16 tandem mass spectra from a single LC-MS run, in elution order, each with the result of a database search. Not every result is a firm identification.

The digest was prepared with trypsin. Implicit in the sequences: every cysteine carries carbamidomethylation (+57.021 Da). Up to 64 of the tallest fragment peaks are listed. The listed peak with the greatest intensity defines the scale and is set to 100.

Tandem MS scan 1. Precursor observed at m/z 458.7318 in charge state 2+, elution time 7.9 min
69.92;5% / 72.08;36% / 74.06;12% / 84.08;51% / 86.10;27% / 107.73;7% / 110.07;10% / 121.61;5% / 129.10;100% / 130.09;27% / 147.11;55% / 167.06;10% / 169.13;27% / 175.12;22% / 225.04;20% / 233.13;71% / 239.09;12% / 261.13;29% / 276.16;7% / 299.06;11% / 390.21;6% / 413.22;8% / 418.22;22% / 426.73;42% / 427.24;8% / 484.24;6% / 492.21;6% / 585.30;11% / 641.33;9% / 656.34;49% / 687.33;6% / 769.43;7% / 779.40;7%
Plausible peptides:
* M[Oxidation]LATAHEK	secure, 98%
Intensity explained: 63%
Bond coverage: 6 of 7
Marked peaks: 129.10 y1-H2O, 233.13 a2, 147.11 y1, 84.08 immonium K-NH3, 656.34 y6, 261.13 b2, 130.09 y1-NH3, 86.10 immonium L/I, 74.06 immonium T, 585.30 y5, 110.07 immonium H, 413.22 y3, 769.43 y7, 276.16 y2

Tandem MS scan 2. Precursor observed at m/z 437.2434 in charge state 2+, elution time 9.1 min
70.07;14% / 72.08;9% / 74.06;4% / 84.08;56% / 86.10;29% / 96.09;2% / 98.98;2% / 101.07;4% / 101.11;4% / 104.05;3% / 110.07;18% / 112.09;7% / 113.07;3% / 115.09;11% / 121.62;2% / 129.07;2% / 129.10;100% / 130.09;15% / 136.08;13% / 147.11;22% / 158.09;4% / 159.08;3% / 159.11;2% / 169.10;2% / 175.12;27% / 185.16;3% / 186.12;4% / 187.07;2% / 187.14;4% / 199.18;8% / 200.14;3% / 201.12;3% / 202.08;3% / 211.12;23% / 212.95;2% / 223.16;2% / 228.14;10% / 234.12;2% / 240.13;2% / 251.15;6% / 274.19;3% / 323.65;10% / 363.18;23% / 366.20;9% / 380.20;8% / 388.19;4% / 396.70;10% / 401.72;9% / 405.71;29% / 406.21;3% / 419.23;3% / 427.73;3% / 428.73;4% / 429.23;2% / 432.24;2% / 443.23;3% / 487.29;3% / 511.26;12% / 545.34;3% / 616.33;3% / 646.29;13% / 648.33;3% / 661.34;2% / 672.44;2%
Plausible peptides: no peptide assigned

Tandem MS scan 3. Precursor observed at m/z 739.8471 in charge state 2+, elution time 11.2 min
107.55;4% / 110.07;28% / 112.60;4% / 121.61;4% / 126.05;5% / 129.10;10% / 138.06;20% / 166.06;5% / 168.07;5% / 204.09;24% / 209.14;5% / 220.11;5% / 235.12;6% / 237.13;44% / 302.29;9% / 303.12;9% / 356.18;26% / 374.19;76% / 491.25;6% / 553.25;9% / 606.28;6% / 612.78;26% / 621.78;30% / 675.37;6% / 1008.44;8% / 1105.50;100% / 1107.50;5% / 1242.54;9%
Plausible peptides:
* VHHPSVTDDESQK	probable, 90%
Intensity explained: 79%
Bond coverage: 5 of 12
Marked peaks: 1105.50 y10, 374.19 b3, 237.13 b2, 621.78 y11^2, 110.07 immonium H, 612.78 y11-H2O^2, 356.18 b3-H2O, 129.10 y1-H2O, 553.25 y10^2, 1242.54 y11, 1008.44 y9, 491.25 y4, 235.12 int. HP, 606.28 y5, 209.14 a2

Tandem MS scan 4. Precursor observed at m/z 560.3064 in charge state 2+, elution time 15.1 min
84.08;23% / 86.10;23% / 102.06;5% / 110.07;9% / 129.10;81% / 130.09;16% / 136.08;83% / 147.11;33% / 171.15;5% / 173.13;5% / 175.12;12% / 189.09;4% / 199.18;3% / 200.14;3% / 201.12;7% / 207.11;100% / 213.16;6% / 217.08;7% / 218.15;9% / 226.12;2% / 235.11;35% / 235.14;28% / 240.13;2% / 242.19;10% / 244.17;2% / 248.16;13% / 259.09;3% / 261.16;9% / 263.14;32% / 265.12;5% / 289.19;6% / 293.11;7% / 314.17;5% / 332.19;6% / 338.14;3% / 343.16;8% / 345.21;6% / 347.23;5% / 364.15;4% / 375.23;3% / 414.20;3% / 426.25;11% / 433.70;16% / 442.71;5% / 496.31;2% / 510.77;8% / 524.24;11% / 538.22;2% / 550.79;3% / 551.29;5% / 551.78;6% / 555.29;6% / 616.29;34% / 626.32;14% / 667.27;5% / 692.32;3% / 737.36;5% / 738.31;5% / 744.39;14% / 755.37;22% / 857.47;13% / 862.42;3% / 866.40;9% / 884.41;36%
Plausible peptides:
* VYIKPEENK	probable, 95%
Intensity explained: 46%
Bond coverage: 6 of 8
Marked peaks: 136.08 immonium Y, 129.10 y1-H2O, 616.29 y5, 147.11 y1, 263.14 b2, 235.14 a2, 84.08 immonium K-NH3, 86.10 immonium L/I, 130.09 y1-NH3, 744.39 y6, 857.47 y7, 261.16 y2, 510.77 y8^2, 102.06 immonium E

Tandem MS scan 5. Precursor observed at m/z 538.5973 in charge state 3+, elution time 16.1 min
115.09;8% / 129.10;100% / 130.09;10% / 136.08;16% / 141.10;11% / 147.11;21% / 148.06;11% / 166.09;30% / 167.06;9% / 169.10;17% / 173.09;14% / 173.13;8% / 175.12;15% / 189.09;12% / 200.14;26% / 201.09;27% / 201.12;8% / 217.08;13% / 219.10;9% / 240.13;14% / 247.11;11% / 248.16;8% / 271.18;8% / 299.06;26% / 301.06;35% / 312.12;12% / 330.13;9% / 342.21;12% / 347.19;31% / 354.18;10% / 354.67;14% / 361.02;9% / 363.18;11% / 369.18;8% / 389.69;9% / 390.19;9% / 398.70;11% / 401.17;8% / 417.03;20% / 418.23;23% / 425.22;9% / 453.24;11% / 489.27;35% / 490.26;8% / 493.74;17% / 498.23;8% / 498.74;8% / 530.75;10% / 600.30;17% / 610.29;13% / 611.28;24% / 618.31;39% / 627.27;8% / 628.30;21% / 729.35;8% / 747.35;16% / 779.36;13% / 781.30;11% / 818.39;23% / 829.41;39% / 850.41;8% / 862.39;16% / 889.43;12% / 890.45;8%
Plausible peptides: no peptide assigned

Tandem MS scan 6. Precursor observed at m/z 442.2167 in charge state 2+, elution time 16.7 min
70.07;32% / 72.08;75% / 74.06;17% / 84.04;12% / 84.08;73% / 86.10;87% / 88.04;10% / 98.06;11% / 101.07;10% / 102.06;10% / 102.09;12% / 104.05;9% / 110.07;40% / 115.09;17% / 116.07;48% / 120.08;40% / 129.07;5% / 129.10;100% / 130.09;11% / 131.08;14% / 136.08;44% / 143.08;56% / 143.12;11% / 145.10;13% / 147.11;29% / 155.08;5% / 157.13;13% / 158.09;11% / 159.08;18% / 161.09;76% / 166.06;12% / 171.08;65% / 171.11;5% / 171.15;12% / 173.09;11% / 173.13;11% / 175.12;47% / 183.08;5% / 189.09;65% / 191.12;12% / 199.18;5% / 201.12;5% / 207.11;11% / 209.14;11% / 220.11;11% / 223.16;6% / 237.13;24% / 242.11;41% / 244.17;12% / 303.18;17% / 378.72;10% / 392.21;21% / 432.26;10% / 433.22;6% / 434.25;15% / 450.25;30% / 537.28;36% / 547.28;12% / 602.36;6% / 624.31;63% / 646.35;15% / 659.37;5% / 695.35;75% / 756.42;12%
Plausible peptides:
* STASSFGAR	secure, 98%
Intensity explained: 36%
Bond coverage: 6 of 8
Marked peaks: 161.09 a2, 695.35 y7, 171.08 b2-H2O, 189.09 b2, 624.31 y6, 175.12 y1, 242.11 b3-H2O, 120.08 immonium F, 537.28 y5, 450.25 y4, 303.18 y3, 74.06 immonium T, 158.09 y1-NH3, 433.22 prec-H2O^2

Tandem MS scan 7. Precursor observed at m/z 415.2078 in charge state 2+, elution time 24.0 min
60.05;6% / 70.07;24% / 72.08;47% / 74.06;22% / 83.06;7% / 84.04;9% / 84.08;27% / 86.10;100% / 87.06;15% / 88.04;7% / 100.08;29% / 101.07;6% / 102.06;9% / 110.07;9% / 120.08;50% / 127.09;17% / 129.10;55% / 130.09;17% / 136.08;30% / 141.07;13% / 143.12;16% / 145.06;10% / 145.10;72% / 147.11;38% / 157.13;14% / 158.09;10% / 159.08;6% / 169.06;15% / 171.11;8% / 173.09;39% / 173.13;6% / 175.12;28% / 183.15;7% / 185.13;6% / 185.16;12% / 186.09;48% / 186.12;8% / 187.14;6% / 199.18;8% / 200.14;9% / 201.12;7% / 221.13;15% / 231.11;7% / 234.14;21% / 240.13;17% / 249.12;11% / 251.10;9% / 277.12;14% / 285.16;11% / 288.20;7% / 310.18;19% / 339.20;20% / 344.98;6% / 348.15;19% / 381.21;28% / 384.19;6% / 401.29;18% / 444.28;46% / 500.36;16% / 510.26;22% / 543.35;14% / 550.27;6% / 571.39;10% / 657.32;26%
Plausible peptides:
* ATFEAYK	probable, 85%
Intensity explained: 39%
Bond coverage: 5 of 6
Marked peaks: 145.10 a2, 129.10 y1-H2O, 120.08 immonium F, 173.09 b2, 147.11 y1, 136.08 immonium Y, 381.21 y3, 84.08 immonium K-NH3, 657.32 y5, 510.26 y4, 74.06 immonium T, 310.18 y2, 348.15 int. FEA, 130.09 y1-NH3, 84.04 immonium E-H2O, 102.06 immonium E

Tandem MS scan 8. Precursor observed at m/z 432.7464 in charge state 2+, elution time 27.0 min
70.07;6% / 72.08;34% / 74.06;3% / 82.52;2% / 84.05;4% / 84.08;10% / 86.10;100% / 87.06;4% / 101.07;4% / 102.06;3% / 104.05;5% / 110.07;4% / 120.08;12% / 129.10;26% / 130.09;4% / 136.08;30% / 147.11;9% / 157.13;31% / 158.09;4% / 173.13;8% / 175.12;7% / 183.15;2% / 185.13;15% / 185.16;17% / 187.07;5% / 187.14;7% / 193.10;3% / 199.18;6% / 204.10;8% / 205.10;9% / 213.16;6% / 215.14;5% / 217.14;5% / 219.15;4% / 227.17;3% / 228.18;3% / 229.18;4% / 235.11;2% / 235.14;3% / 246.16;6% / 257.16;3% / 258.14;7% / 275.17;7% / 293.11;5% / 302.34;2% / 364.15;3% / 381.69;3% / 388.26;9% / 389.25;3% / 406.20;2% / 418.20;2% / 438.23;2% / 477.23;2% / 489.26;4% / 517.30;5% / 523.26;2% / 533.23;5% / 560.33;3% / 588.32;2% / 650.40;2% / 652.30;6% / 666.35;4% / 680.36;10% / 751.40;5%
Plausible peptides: unknown

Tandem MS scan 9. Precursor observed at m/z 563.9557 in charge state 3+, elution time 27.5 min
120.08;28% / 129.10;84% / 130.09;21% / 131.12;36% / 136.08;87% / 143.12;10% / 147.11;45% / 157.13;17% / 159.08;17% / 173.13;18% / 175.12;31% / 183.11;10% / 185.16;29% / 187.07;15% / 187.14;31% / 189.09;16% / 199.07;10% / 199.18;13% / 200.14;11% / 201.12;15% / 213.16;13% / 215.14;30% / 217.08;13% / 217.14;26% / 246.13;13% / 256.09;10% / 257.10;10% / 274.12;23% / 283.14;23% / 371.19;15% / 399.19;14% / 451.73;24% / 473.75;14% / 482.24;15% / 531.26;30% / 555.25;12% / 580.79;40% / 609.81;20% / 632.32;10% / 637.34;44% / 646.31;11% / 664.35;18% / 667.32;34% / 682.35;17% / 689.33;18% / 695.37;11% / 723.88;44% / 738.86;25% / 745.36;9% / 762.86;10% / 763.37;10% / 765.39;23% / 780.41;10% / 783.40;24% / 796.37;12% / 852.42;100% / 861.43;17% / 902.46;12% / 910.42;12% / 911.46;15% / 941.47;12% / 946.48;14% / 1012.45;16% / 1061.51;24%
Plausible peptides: not identified

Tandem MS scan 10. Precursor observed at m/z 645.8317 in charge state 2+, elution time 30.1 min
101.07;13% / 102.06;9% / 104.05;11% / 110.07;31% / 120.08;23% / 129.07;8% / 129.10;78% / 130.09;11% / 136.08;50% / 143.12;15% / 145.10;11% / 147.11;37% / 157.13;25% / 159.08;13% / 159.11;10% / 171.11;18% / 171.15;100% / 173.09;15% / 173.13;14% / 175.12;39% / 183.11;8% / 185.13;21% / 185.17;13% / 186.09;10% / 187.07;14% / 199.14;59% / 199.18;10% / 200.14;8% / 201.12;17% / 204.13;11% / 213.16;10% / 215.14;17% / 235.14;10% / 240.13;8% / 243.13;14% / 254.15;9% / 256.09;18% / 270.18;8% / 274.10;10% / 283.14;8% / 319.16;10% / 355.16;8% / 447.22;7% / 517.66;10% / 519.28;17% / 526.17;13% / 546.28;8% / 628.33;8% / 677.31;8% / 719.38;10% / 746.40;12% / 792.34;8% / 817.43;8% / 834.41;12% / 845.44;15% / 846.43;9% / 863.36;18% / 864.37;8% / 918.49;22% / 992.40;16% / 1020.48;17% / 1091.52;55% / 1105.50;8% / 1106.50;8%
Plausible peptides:
* DASVTATVVENGK	secure, 99%
Intensity explained: 24%
Bond coverage: 9 of 12
Marked peaks: 129.10 y1-H2O, 147.11 y1, 918.49 y9, 256.09 b3-H2O, 187.07 b2, 159.08 a2, 746.40 y7, 130.09 y1-NH3, 204.13 y2, 274.10 b3, 102.06 immonium E, 546.28 y5, 628.33 y6-NH3, 817.43 y8, 355.16 b4-H2O, 447.22 y4

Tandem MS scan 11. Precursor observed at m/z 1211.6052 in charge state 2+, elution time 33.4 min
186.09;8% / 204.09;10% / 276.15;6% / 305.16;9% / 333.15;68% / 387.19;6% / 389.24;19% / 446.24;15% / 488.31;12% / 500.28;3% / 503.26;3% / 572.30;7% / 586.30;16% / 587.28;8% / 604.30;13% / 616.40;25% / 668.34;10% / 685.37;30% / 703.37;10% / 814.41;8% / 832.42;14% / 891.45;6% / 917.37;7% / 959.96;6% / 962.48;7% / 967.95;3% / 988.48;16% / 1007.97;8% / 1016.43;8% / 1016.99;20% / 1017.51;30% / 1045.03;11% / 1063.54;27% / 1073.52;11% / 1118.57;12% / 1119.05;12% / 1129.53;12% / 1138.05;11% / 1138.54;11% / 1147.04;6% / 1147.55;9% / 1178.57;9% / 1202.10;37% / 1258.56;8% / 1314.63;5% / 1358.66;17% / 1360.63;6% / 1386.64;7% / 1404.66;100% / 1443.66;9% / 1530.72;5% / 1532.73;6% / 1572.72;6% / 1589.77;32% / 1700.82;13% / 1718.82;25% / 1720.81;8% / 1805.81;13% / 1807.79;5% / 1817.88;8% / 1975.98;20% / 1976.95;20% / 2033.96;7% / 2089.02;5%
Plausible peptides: no reliable match

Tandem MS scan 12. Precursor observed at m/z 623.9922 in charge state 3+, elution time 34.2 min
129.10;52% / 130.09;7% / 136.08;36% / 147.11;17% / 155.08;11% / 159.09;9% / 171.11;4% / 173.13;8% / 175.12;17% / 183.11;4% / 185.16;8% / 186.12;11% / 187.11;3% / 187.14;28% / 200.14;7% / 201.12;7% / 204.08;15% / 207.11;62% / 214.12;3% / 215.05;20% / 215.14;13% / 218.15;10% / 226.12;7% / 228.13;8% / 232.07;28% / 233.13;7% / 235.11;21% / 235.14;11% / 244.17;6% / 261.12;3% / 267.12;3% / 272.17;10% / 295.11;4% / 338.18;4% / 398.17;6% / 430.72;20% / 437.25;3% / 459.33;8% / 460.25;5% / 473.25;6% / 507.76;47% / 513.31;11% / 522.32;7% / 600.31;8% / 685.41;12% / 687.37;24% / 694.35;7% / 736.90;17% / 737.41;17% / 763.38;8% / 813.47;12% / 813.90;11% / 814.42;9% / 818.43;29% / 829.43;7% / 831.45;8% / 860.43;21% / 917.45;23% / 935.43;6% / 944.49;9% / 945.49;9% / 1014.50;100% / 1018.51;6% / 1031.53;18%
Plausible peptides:
* SFYVGDELKQEDIKAK	probable, 90%
Intensity explained: 35%
Bond coverage: 7 of 15
Marked peaks: 207.11 a2, 129.10 y1-H2O, 136.08 immonium Y, 818.43 y14^2, 687.37 y12^2, 235.11 b2, 147.11 y1, 736.90 y13^2, 737.41 y13^2 iso1, 218.15 y2, 831.45 y7, 459.33 y4, 130.09 y1-NH3, 201.12 y2-NH3, 200.14 y2-H2O, 398.17 b3

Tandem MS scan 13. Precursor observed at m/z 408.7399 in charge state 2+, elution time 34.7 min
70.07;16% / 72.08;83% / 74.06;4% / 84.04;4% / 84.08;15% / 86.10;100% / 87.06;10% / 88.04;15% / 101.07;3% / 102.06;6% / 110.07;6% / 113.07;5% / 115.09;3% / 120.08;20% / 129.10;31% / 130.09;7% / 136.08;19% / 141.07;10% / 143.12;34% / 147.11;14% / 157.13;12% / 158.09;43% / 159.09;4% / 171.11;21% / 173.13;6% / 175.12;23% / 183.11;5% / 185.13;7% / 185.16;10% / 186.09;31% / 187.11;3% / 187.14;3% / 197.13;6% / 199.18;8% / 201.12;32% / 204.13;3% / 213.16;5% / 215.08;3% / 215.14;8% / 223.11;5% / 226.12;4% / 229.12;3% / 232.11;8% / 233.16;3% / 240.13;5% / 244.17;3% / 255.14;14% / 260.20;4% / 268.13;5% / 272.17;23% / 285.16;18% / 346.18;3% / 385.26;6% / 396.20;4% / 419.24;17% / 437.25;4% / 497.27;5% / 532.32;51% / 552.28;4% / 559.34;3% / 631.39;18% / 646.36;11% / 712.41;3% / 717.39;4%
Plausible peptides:
* VANFLPR	probable, 90%
Intensity explained: 59%
Bond coverage: 5 of 6
Marked peaks: 86.10 immonium L/I, 72.08 immonium V, 532.32 y4, 158.09 y1-NH3, 143.12 a2, 186.09 int. AN, 272.17 y2, 175.12 y1, 171.11 b2, 120.08 immonium F, 285.16 b3, 70.07 immonium P, 255.14 y2-NH3, 646.36 y5, 87.06 immonium N, 385.26 y3, 268.13 b3-NH3, 159.09 y1-NH3 iso1

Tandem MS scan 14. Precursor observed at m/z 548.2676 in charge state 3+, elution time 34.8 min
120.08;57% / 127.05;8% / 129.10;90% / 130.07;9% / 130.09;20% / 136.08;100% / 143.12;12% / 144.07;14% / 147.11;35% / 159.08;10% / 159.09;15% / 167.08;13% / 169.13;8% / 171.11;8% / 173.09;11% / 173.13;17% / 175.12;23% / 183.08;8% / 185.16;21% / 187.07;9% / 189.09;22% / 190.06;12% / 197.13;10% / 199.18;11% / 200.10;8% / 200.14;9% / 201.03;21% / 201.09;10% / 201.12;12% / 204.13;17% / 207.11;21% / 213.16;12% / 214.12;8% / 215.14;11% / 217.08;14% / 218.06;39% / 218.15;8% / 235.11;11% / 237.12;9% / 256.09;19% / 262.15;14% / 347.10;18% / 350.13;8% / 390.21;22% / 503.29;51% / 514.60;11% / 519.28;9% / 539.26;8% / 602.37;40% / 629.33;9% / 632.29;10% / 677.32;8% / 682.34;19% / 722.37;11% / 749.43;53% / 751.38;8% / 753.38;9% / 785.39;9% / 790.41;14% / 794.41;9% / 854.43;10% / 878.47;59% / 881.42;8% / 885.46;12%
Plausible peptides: unassigned
Part of the spectrum fits: GCEFVLQSR, 2+, precursor 548.27. Ions: 175.12 y1, 218.06 b2, 262.15 y2, 347.10 b3, 390.21 y3, 503.29 y4, 602.37 y5, 749.43 y6, 878.47 y7

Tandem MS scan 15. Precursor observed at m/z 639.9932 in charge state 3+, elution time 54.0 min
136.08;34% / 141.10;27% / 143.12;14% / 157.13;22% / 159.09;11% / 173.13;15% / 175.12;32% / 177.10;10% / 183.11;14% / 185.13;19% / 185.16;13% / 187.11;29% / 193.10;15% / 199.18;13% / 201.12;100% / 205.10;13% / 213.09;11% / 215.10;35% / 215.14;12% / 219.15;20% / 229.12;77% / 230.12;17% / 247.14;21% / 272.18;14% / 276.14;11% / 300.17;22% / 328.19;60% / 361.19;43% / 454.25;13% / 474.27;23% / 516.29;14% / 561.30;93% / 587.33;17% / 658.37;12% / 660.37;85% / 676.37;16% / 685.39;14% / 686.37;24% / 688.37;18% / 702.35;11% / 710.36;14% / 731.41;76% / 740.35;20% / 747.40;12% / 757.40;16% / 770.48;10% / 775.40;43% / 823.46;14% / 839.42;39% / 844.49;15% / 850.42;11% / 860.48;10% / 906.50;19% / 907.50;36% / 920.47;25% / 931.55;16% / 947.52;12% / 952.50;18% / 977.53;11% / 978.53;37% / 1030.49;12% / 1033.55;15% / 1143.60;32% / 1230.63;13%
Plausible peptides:
* QAVKDMIEDISTALNNR	probable, 85%
Intensity explained: 10%
Bond coverage: 6 of 16
Marked peaks: 775.40 y7, 175.12 y1, 688.37 y6, 587.33 y5, 757.40 y7-H2O, 516.29 y4, 1030.49 b9

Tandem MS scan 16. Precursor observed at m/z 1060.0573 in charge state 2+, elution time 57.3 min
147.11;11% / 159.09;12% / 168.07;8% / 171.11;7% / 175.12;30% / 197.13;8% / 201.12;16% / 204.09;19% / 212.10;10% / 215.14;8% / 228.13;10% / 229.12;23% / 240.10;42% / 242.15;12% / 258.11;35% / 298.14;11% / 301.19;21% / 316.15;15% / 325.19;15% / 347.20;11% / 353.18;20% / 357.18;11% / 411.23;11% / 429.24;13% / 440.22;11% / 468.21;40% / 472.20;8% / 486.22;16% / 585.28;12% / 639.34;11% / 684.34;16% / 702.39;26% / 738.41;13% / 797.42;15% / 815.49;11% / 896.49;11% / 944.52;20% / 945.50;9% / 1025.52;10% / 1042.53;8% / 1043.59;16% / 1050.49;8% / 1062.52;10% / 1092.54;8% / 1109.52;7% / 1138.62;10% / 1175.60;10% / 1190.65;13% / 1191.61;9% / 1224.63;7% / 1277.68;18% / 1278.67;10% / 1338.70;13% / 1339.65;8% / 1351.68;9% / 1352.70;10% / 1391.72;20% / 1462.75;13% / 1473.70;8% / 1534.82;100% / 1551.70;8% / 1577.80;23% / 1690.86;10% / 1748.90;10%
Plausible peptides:
* EQIDVPVNEMLIVELYSK	probable, 90%
Intensity explained: 39%
Bond coverage: 8 of 17
Marked peaks: 1534.82 y13, 240.10 b2-H2O, 468.21 b4-H2O, 258.11 b2, 353.18 b3-H2O, 684.34 int. PVNEML, 486.22 b4, 1338.70 y11, 1462.75 b13-H2O, 738.41 y6, 585.28 b5, 639.34 y5, 411.23 int. DVPV, 440.22 int. PVNE, 147.11 y1, 357.18 int. QID, 1748.90 y15